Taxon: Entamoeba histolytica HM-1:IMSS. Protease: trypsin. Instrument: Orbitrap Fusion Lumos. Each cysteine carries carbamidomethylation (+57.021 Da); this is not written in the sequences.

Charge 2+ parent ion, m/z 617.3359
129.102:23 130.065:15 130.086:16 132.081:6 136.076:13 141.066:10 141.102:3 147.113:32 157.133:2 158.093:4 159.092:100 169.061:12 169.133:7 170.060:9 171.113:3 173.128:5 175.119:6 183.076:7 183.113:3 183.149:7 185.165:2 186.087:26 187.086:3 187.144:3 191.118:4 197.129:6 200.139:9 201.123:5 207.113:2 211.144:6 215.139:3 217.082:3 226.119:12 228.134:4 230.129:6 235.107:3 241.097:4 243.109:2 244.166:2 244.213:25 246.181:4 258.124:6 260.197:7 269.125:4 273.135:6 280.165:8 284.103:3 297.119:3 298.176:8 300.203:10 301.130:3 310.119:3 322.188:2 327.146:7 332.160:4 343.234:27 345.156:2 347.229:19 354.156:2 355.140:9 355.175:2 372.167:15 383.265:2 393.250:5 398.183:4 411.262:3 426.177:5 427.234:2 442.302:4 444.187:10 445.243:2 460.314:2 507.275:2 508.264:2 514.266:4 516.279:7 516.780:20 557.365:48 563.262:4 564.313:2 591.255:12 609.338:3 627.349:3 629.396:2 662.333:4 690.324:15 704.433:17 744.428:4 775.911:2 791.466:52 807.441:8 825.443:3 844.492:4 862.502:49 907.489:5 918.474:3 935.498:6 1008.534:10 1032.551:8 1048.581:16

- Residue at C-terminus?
  Lysine, written K.

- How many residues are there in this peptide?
  It contains 11 residues.

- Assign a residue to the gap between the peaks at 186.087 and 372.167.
  Difference 186.080, in line with tryptophan (W) (residue mass 186.079).

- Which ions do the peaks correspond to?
    159.09 imm W
  791.47 y7
  862.50 y8
  557.37 y5
  147.11 y1
  186.09 b2
  129.10 y1-18
  347.23 y3
  704.43 y6
  1048.58 y9
  130.09 y1-17
  372.17 b3
  169.06 b2-17
  355.14 b3-17
  298.18 internal PIS
  280.17 internal PIS-18
  260.20 y2
  516.28 y9-17^2+
  183.15 internal PI-28
  327.15 internal WAS-18
  211.14 internal PI
  230.13 internal WA-28
  258.12 internal WA
  273.14 internal NW-28
  426.18 b4-17
  201.12 internal IS
  173.13 internal IS-28
  158.09 a2
  844.49 y8-18
  442.30 y4-18
  332.16 internal SFP
  301.13 internal NW
  183.11 internal IS-18
  235.11 internal SF
  411.26 internal PISI
  345.16 internal WAS
  445.24 internal SFPI
  207.11 internal SF-28
  354.16 b3-18
  460.31 y4

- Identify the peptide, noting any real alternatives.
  {"ANWASFPISIK": "99%"}

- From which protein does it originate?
  Dipeptidyl peptidase 3 (EHI_110750, C4LUC2), residues 35 to 45.